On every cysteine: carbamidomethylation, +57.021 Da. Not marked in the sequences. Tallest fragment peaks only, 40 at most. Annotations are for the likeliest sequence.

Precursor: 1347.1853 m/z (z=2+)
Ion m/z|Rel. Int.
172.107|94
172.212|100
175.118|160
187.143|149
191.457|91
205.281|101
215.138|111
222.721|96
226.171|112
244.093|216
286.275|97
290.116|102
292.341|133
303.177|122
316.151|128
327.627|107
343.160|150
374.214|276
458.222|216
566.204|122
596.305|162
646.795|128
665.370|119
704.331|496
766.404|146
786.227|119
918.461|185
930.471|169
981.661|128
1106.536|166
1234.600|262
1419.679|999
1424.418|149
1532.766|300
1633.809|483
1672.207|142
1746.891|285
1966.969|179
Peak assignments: 175.12 = y1 +R, 303.18 = y2 +Q, 374.21 = y3 +A, 704.33 = y7, 918.46 = y9 +TL, 1106.54 = y11 +ST, 1234.60 = y12 +Q, 1419.68 = y14 +GQ, 1532.77 = y15 +L, 1633.81 = y16 +T, 1746.89 = y17 +I, 1966.97 = y19 +GY, 215.14 = b2 +TI, 458.22 = b4 +QD, 596.31 = b6-H2O, 766.40 = b8-H2O, 187.14 = a2, 244.09 = int(QD), 343.16 = int(QDV)
Ranked matches:
1. TIQDVGLGYITLGQQSTTLSGGEAQR: 99%
PTMs: none
Molecular formula: C114H189N33O42
Calculated mass: 2692.3668 Da
Precursor mass error: -4.0 ppm
Protein match: UvrABC system protein A (Fjoh_4509, A5FBB4)
Position in protein: 814-839
Stretches of unproven order: T1-I2, Q3-D4, V5-L7, G8-Y9, G13-Q14, S16-T17, T18-L19, S20-E23

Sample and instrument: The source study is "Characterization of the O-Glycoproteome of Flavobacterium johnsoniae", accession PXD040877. Source species: Flavobacterium johnsoniae UW101. Recorded for this sample: strain: UW101; extract: SDS-PAGE gel bands, trypsin digest. Protein digestion was performed with trypsin. Which instrument? Orbitrap Fusion Lumos.